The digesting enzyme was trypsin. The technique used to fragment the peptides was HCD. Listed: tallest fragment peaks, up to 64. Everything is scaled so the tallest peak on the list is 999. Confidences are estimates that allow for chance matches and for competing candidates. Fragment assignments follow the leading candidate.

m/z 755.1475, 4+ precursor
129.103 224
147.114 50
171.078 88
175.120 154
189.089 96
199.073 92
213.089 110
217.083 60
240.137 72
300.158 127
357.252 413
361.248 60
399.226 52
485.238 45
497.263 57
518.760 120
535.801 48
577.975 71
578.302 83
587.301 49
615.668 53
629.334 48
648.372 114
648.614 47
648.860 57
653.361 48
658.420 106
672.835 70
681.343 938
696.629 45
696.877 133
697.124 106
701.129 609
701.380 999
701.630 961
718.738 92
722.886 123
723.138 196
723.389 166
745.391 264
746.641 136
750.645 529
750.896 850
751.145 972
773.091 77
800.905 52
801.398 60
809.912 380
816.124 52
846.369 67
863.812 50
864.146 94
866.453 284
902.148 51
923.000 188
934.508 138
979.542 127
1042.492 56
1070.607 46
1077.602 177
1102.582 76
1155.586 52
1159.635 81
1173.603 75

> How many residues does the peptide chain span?
The peptide has 26 residues.

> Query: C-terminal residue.
Arginine (R)

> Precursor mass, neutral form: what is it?
Taking the proton mass 1.00728 off the m/z and then multiplying by 4 gives 3016.561 Da.

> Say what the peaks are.
* 701.380 = y24⁴⁺ M+1
* 751.145 = prec-NH3⁴⁺ M+1
* 701.630 = y24⁴⁺ M+2
* 681.343 = y11²⁺
* 750.896 = prec-NH3⁴⁺
* 701.129 = y24⁴⁺
* 750.645 = prec-H2O⁴⁺
* 809.912 = y13²⁺
* 866.453 = y14²⁺
* 745.391 = y12²⁺
* 723.138 = y25⁴⁺ M+1
* 923.000 = y15²⁺
* 1077.602 = y18²⁺
* 723.389 = y25⁴⁺ M+2
* 175.120 = y1
* 934.508 = y24³⁺
* 979.542 = y16²⁺
* 722.886 = y25⁴⁺
* 518.760 = y8²⁺
* 213.089 = int PD
* 189.089 = a2
* 864.146 = y22³⁺ M+1
* 718.738 = y18³⁺
* 199.073 = b2-H2O
* 773.091 = y19³⁺
* 577.975 = y14³⁺
* 672.835 = y11-NH3²⁺
* 846.369 = b8-H2O
* 217.083 = b2
* 801.398 = y13-NH3²⁺
* 497.263 = y12³⁺
* 1042.492 = b10-H2O
* 615.668 = y15³⁺
* 1155.586 = b11-H2O
* 800.905 = y13-H2O²⁺
* 902.148 = y23³⁺
* 863.812 = y22³⁺
* 587.301 = b11²⁺
* 653.361 = y16³⁺
* 485.238 = int PDGSK

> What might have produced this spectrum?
{"ESPDGSKYPVLLLEKPLDREHQSSHR": "99%"}